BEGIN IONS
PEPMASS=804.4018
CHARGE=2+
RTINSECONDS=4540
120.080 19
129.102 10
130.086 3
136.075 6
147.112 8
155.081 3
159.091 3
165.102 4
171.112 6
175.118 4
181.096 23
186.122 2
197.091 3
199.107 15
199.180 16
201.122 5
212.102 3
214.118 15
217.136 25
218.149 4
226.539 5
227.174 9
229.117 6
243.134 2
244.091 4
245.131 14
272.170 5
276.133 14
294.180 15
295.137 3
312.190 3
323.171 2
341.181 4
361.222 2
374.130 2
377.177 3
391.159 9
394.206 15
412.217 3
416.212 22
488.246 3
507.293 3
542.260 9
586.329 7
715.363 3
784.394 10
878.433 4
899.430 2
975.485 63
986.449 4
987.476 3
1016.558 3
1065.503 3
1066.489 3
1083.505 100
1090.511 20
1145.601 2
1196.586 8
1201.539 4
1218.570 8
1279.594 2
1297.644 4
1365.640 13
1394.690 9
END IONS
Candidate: VNPTIPSDLEFGYR - 0.90
PTMs: none
Formula: C73H110N18O23
Calculated monoisotopic mass: 1606.7991 Da
Precursor error: -6.3 ppm
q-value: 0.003
From protein: 23S rRNA (Uracil-5-)-methyltransferase RumA (Ferpe_0753, H9UBH8)
Species: Fervidobacterium pennivorans
Measured neutral mass: 1606.789 Da
Termini: one end was not made by the enzyme
Ions assigned: 120.080 is F immonium, 136.075 is Y immonium, 175.118 is y1, 186.122 is a2, 197.091 is b2-NH3, 214.118 is b2, 294.180 is internal PTI-H2O, 312.190 is internal PTI, 394.206 is b4-H2O, 412.217 is b4, 507.293 is b5-H2O, 542.260 is y9++, 784.394 is y6, 899.430 is y7, 986.449 is y8, 1065.503 is y9-H2O, 1066.489 is y9-NH3, 1083.505 is y9, 1196.586 is y10, 1297.644 is y11, 1394.690 is y12

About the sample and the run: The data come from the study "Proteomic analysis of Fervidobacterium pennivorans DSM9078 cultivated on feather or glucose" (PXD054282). The sample originates from Fervidobacterium pennivorans DSM 9078. Conditions of this sample: strain: DSM 9078; genome: CP003260. The proteins underwent trypsin digestion. Instrument used: Orbitrap Exploris 480.